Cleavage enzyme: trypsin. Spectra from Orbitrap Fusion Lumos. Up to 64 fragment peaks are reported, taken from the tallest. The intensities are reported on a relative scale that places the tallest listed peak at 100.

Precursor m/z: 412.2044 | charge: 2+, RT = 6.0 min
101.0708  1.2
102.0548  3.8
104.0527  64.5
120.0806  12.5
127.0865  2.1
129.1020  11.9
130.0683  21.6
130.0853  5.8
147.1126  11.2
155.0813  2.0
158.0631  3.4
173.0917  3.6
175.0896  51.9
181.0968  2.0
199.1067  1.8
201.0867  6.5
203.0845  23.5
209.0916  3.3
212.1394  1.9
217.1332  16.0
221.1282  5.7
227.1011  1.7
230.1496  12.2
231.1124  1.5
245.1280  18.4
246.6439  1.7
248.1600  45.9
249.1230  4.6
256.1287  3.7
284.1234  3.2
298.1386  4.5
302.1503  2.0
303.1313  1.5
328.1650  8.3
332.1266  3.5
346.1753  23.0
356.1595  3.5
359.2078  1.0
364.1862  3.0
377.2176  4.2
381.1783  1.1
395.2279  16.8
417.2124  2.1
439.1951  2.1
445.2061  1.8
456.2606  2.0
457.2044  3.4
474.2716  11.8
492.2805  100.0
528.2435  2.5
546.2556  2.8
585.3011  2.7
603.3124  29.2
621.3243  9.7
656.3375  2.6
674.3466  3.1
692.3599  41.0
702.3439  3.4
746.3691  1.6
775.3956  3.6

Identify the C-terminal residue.
K, lysine.

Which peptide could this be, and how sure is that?
MAEPFTK
How sure: 99%

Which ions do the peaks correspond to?
102.0548 -> imm(E) | 104.0527 -> imm(M) | 120.0806 -> imm(F) | 129.1020 -> y1-H2O | 130.0853 -> y1-NH3 | 147.1126 -> y1 | 173.0917 -> int(AE-CO) | 175.0896 -> a2 | 199.1067 -> int(EP-CO) | 201.0867 -> int(AE) | 203.0845 -> b2 | 209.0916 -> int(EP-H2O) | 217.1332 -> int(PF-CO) | 221.1282 -> int(FT-CO) | 227.1011 -> int(EP) | 230.1496 -> y2-H2O | 231.1124 -> int(FT-H2O) | 245.1280 -> int(PF) | 246.6439 -> y4^2 | 248.1600 -> y2 | 249.1230 -> int(FT) | 298.1386 -> int(AEP) | 328.1650 -> int(PFT-H2O) | 332.1266 -> b3 | 346.1753 -> int(PFT) | 377.2176 -> y3-H2O | 395.2279 -> y3 | 445.2061 -> int(AEPF) | 474.2716 -> y4-H2O | 492.2805 -> y4 | 603.3124 -> y5-H2O | 621.3243 -> y5 | 674.3466 -> y6-H2O | 692.3599 -> y6

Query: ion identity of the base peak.
That's y4 at m/z 492.2805, in other words the last 4 residues (PFTK), charge 1+.